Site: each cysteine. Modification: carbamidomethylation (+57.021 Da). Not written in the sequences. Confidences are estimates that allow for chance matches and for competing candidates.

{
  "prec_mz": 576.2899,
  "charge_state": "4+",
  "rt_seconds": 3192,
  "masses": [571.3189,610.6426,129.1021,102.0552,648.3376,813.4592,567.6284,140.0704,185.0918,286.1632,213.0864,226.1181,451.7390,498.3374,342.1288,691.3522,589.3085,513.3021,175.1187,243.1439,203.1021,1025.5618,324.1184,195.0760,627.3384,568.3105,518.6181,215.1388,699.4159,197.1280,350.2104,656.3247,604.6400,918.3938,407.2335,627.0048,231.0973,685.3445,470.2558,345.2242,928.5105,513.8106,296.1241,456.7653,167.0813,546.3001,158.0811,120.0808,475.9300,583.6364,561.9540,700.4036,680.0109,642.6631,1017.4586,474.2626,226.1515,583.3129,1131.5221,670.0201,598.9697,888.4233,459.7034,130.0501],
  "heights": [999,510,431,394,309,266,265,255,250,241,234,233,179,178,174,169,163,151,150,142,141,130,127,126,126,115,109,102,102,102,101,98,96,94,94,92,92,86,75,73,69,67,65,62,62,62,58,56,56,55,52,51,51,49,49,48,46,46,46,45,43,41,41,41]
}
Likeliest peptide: ETELEM[Oxidation]QREDLVNKPEAVR [0.99]
PTMs: oxidation on M6
Chemical formula: C95H160N28O36S
Explained intensity: 52%
Backbone bonds with an ion: 13 of 18
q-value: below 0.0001
Source protein: Elongation factor Ts, mitochondrial (EFTS, A0A176WAV9)
Taxon: Marchantia polymorpha
Annotated peaks: 571.3189: y5 | 610.6426: y15+++ | 102.0552: a1 | 648.3376: y16+++ | 813.4592: y7 | 567.6284: y14+++ | 286.1632: y5++ | 213.0864: b2-H2O | 342.1288: b3-H2O | 691.3522: y17+++ | 175.1187: y1 | 243.1439: internal NK | 203.1021: a2 | 518.6181: y13+++ | 699.4159: y6 | 350.2104: y6++ | 407.2335: y7++ | 231.0973: b2 | 345.2242: y3 | 456.7653: y8++ | 475.9300: y12+++ | 474.2626: y4

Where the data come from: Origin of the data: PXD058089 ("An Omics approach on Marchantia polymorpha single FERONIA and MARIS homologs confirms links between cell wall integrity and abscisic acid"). Source species: Marchantia polymorpha. Experimental condition: run type: fraction series; material: thallus with rhizoids; pooled conditions: Tak-1, Tak-2, Mpfer-1, Mpmri-1; extract: strong cation exchange fractionation; fraction: SCX fraction 8. Enzymatic digestion was performed using trypsin. Setup: Q Exactive Plus, HCD.